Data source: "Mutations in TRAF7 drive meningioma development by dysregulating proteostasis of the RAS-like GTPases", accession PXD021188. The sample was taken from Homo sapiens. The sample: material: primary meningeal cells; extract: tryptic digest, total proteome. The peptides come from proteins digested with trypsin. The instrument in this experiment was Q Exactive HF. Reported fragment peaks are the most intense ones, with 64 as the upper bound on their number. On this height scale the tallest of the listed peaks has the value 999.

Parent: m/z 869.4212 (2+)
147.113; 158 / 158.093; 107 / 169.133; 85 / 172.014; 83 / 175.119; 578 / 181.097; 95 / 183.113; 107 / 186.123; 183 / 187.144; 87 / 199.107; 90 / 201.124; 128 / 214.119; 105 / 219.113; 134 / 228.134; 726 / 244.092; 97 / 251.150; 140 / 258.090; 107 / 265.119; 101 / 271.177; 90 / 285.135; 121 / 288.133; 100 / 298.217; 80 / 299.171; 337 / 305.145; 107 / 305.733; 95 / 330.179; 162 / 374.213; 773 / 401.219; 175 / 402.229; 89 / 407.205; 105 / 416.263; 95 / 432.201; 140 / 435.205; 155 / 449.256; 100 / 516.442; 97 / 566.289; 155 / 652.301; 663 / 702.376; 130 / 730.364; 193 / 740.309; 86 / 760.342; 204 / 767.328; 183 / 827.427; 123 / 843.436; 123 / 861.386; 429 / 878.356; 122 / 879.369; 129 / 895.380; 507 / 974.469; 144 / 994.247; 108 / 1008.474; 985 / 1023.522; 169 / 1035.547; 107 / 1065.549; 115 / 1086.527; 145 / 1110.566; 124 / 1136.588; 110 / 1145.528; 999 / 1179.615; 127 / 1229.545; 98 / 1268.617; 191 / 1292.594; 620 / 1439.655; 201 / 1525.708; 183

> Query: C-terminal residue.
Arginine, symbol R.

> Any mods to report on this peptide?
No modifications to list.

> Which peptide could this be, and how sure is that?
AGVAFFHLQDYDQAR (99%)

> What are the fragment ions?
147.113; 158 unknown / 158.093; 107 y1-17 / 169.133; 85 unknown / 172.014; 83 unknown / 175.119; 578 y1 / 181.097; 95 unknown / 183.113; 107 unknown / 186.123; 183 unknown / 187.144; 87 unknown / 199.107; 90 unknown / 201.124; 128 unknown / 214.119; 105 unknown / 219.113; 134 internal AF / 228.134; 726 b3 / 244.092; 97 internal QD / 251.150; 140 internal HL / 258.090; 107 unknown / 265.119; 101 unknown / 271.177; 90 a4 / 285.135; 121 internal FH / 288.133; 100 unknown / 298.217; 80 unknown / 299.171; 337 b4 / 305.145; 107 unknown / 305.733; 95 unknown / 330.179; 162 unknown / 374.213; 773 y3 / 401.219; 175 unknown / 402.229; 89 unknown / 407.205; 105 unknown / 416.263; 95 unknown / 432.201; 140 internal FFH / 435.205; 155 unknown / 449.256; 100 unknown / 516.442; 97 unknown / 566.289; 155 unknown / 652.301; 663 y5 / 702.376; 130 unknown / 730.364; 193 b7 / 740.309; 86 unknown / 760.342; 204 unknown / 767.328; 183 y6 / 827.427; 123 unknown / 843.436; 123 b8 / 861.386; 429 unknown / 878.356; 122 y7-17 / 879.369; 129 unknown / 895.380; 507 y7 / 974.469; 144 unknown / 994.247; 108 unknown / 1008.474; 985 y8 / 1023.522; 169 unknown / 1035.547; 107 unknown / 1065.549; 115 unknown / 1086.527; 145 b10 / 1110.566; 124 unknown / 1136.588; 110 unknown / 1145.528; 999 y9 / 1179.615; 127 unknown / 1229.545; 98 unknown / 1268.617; 191 unknown / 1292.594; 620 y10 / 1439.655; 201 y11 / 1525.708; 183 unknown

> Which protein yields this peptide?
Tetratricopeptide repeat protein 9C (TTC9C, Q8N5M4), residues 114 to 128.